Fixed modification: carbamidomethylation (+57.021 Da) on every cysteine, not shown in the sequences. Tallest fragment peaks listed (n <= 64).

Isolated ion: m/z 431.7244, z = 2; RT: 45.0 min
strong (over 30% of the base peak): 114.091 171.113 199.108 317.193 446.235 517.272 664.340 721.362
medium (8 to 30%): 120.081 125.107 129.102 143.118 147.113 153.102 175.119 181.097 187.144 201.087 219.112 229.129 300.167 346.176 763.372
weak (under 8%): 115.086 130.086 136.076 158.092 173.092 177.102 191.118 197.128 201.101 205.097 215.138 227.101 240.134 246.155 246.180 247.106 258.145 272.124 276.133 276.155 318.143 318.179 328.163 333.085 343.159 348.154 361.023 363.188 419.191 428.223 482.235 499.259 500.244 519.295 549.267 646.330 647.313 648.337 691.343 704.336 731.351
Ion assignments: 175.119 [y1], 246.155 [y2], 317.193 [y3], 446.235 [y4], 517.272 [y5], 664.340 [y6], 721.362 [y7], 199.108 [b2], 346.176 [b3], 158.092 [y1-NH3], 229.129 [y2-NH3], 300.167 [y3-NH3], 428.223 [y4-H2O], 499.259 [y5-H2O], 500.244 [y5-NH3], 646.330 [y6-H2O], 647.313 [y6-NH3], 704.336 [y7-NH3], 181.097 [b2-H2O], 328.163 [b3-H2O], 114.091 [a1], 171.113 [a2], 318.179 [a3], 173.092 [int AE-CO], 177.102 [int GF-CO], 191.118 [int FA-CO], 201.087 [int AE], 205.097 [int GF], 219.112 [int FA], 272.124 [int AEA], 276.133 [int GFA], 343.159 [int AEAA], 348.154 [int FAE], 419.191 [int FAEA], 120.081 [immonium F]
Top hit: (+42.01)-VGFAEAAR (99%)
Elemental formula: C38H59N11O12
Calculated mass: 861.4345 Da
Matched intensity: 81%
Protein's organism: Homo sapiens
Stretches of unproven order: none

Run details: Material from Homo sapiens was analysed. Recorded for this sample: clinical group: histologically normal; time: adult; material: adrenal gland; extract: SDS-PAGE gel protein fractionation; method: gel fractionation, LTQ Orbitrap Elite; fraction: 18. Proteins were subjected to digestion with trypsin. Fragmentation technique: HCD.